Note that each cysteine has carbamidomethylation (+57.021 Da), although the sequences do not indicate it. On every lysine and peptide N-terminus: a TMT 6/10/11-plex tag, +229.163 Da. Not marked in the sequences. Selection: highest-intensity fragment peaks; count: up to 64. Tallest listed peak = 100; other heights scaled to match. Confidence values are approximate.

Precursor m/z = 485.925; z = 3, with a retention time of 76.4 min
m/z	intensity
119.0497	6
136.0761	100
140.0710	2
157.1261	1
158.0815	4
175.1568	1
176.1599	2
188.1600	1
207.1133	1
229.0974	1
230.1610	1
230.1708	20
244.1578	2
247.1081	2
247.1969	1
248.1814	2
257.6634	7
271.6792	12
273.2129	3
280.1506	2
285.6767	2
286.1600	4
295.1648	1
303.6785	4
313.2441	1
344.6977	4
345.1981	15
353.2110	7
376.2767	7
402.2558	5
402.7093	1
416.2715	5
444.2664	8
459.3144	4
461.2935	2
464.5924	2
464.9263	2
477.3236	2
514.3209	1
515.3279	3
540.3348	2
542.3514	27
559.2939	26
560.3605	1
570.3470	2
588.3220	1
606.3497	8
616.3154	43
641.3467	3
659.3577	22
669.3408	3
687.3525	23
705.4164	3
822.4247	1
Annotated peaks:
Imm-Y	136.0761
y2++	230.1610
whole tag	230.1708
y3-CH4SO++	271.6792
y3-NH3++	295.1648
y3++	303.6785
b1+	345.1981
y1+	376.2767
a2+	416.2715
b2+	444.2664
y2+	459.3144
parent-CH4SO+++	464.5924
parent-CH4SO+++ iso1	464.9263
y3-CH4SO+	542.3514
b3+	559.2939
a4+	588.3220
y3+	606.3497
b4+	616.3154
a5+	659.3577
b5-H2O+	669.3408
b5+	687.3525
y4-CH4SO+	705.4164
What it could be: {"DVDGAYM[Oxidation]T[Dehydrated]K": "90%"}
PTMs: oxidation on M7 and dehydration on T8
Elemental formula: C58[13C]8H104N12[15N]2O20S
Bond coverage: 8 of 8
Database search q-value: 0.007
Protein match: Keratin, type II cytoskeletal 1 (KRT1, P04264)
Location: 290-298

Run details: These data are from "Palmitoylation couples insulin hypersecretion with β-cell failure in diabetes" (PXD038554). Source species: Mus musculus. Recorded for this sample: material: pancreatic islets; extract: acyl-RAC palmitoylated protein enrichment. Digestion protease: trypsin. The data come from Q Exactive HF.